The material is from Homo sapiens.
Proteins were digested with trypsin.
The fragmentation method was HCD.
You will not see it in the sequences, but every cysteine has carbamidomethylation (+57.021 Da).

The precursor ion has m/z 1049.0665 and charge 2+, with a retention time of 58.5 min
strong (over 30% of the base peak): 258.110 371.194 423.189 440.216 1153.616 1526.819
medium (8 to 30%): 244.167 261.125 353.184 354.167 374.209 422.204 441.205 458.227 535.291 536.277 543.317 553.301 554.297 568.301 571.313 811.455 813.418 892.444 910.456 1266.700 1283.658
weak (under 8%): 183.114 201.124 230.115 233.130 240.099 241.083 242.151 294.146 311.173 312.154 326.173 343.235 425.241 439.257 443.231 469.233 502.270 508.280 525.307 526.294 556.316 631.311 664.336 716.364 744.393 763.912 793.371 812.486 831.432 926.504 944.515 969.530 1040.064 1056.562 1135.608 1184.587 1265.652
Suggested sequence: QELSLPYLPSGTPELEVPK (confident)
Modifications: none; Error: +6.8 ppm; Bonds covered: 11 of 18; Measured neutral mass: 2096.118 Da; Order taken from the database: Q1-E2, P6-Y7, G11-T12, P13-E16, P18-K19
Annotated peaks: 1153.616 [y11] | 1526.819 [y14] | 440.216 [b4-H2O] | 258.110 [b2] | 371.194 [b3] | 458.227 [b4] | 553.301 [b5-H2O] | 244.167 [y2] | 811.455 [y7] | 261.125 [internal PY] | 374.209 [internal LPY] | 441.205 [b4-NH3] | 813.418 [b7-H2O] | 571.313 [b5] | 1266.700 [y12] | 543.317 [a5] | 354.167 [b3-NH3] | 353.184 [b3-H2O] | 568.301 [y11-H2O²⁺] | 926.504 [b8-H2O] | 233.130 [internal PY-CO] | 1040.064 [precursor-H2O²⁺] | 183.114 [internal LS-H2O] | 240.099 [b2-H2O] | 326.173 [internal EVP] | 763.912 [y14²⁺] | 230.115 [a2] | 469.233 [internal PELE] | 969.530 [y9] | 241.083 [b2-NH3] | 831.432 [b7] | 1056.562 [y10] | 343.235 [y3] | 439.257 [internal LEVP] | 201.124 [internal LS] | 1135.608 [y11-H2O] | 944.515 [b8]